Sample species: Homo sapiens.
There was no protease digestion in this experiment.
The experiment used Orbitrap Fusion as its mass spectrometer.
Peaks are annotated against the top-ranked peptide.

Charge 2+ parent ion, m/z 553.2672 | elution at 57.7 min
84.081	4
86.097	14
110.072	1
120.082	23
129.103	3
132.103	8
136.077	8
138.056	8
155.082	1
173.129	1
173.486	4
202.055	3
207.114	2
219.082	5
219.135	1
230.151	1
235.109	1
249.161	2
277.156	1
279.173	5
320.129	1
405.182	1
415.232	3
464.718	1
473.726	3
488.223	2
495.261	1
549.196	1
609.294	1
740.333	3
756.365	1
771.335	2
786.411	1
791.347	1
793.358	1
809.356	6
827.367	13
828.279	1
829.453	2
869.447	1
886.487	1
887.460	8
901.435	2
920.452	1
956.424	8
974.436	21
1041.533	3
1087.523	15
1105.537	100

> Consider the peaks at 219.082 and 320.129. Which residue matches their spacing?
Gap of 101.047 observed, consistent with residue mass 101.048 for threonine (T).

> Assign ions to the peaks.
y(1) = 132.103 | y(2) = 279.173 | y(6) = 786.411 | y(7) = 887.460 | b(2) = 219.082 | b(3) = 320.129 | b(6) = 740.333 | b(7) = 827.367 | b(8) = 974.436 | y(7)-H2O = 869.447 | b(2)-CH4SO = 155.082 | b(7)-H2O = 809.356 | b(7)-H2O++ = 405.182 | b(8)-H2O = 956.424 | parent = 1105.537 | internal SF-CO = 207.114 | internal TK = 230.151 | internal SF = 235.109 | K-NH3 immonium = 84.081 | L/I immonium = 86.097 | F immonium = 120.082 | Y immonium = 136.077

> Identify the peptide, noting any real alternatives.
AM(ox)TKEYSFL (99%)